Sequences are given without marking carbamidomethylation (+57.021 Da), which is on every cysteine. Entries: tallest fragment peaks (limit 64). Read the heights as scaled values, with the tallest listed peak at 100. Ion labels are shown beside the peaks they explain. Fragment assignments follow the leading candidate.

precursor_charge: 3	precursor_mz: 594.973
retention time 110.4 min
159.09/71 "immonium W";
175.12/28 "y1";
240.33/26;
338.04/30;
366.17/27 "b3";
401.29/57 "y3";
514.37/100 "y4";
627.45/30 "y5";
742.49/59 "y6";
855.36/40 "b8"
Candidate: DLHASDESWDILILR
Confidence in the match: very strong, 99%
Mods: none | Bonds covered: 7 of 14 | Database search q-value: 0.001 | Species: Ramazzottius varieornatus | Precursor neutral mass: 1781.897 Da

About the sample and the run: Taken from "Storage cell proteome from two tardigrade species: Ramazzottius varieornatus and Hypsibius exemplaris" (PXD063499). The study covers Ramazzottius varieornatus and Hypsibius exemplaris. The protein sample was treated with trypsin for digestion. Mass spectrometer Orbitrap Exploris 480, fragmentation HCD.